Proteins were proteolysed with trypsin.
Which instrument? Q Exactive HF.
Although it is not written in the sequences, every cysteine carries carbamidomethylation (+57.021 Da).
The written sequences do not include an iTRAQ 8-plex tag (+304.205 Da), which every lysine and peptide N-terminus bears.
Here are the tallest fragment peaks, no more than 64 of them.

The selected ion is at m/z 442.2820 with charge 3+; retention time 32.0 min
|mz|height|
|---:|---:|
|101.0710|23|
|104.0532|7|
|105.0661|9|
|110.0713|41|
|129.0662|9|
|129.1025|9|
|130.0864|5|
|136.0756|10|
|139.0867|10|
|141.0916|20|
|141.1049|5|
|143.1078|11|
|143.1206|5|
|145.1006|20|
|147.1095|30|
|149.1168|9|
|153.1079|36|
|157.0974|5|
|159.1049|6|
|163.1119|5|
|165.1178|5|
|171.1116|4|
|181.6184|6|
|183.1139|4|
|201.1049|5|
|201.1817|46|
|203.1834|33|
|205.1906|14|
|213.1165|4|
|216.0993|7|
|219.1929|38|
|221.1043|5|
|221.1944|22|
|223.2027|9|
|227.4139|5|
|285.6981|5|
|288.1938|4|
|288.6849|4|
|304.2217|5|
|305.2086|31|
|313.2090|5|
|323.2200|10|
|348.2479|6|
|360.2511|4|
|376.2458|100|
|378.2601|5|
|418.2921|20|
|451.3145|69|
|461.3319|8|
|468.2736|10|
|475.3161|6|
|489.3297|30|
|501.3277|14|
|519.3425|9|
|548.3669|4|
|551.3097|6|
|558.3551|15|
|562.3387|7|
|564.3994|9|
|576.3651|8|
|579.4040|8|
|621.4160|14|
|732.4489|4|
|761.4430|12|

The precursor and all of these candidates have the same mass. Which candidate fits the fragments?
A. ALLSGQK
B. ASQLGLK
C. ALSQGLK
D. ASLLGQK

ALSQGLK, listed as C.

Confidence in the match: 0.90
Runners-up: AISQGLK 0.10
Marked peaks for the leading candidate:
101.07 immonium Q
305.21 intact tag
348.25 a1
376.25 b1
451.31 y1
461.33 a2
489.33 b2
548.37 a3
558.36 b3-H2O
564.40 y2
576.37 b3
621.42 y3
732.45 y4-NH3
761.44 b5